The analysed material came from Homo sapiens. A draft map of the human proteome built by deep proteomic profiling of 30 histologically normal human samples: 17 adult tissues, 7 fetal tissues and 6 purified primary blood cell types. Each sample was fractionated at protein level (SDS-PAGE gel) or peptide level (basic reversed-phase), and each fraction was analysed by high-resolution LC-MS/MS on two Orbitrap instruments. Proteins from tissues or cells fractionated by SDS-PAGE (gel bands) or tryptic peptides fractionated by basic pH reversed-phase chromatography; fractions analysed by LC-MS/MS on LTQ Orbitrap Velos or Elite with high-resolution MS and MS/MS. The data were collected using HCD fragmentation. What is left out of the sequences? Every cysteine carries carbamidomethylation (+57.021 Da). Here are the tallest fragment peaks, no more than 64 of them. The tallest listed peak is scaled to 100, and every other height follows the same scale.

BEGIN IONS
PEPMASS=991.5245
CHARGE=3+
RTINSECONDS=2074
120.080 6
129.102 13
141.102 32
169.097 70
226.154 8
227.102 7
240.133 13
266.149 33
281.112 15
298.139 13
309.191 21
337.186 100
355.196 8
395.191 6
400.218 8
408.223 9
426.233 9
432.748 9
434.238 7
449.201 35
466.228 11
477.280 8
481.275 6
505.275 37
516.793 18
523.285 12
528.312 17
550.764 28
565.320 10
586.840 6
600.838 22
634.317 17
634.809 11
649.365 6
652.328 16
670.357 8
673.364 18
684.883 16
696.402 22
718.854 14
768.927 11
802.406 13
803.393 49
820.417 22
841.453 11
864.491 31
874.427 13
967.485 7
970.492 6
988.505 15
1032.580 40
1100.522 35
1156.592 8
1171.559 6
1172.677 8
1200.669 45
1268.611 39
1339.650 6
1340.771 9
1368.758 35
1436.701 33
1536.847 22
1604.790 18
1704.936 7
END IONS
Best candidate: KEAAKPAPAPAPAPAPAPAPAPEAPKEPAFD
Reliability: very high, 99%
Competing matches: none
Formula: C137H210N34O40
Backbone bonds with an ion: 19 of 30
Protein: Myosin light chain 4 (MYL4, P12829)
Protein's organism: Homo sapiens
Observed mass: 2971.552 Da
Stretches of unproven order: K1-A4, P6-A7, P8-A9, P16-A17, P22-E23, P25-E27, P28-A29, F30-D31
Fragment ions: {"281.11": "y2", "449.20": "y4", "803.39": "y7", "874.43": "y8", "1100.52": "y10", "550.76": "y10^2", "1171.56": "y11", "1268.61": "y12", "634.81": "y12^2", "1339.65": "y13", "1436.70": "y14", "718.85": "y14^2", "1604.79": "y16", "400.22": "b4", "528.31": "b5", "696.40": "b7", "864.49": "b9", "432.75": "b9^2", "481.28": "b10^2", "1032.58": "b11", "516.79": "b11^2", "565.32": "b12^2", "1200.67": "b13", "600.84": "b13^2", "649.37": "b14^2", "1368.76": "b15", "684.88": "b15^2", "1536.85": "b17", "768.93": "b17^2", "1704.94": "b19", "240.13": "b2-H2O", "1172.68": "a13", "1340.77": "a15", "141.10": "internal PA-CO", "169.10": "internal PA", "226.15": "internal KP", "227.10": "internal PE", "266.15": "internal PAP", "298.14": "internal APE", "337.19": "internal PAPA", "355.20": "internal PKE", "395.19": "internal PAPE", "426.23": "internal EAPK", "434.24": "internal PAPAP", "466.23": "internal PAPEA", "505.28": "internal PAPAPA", "523.29": "internal PEAPK", "652.33": "internal PEAPKE", "670.36": "internal PKEPAF", "120.08": "imm F"}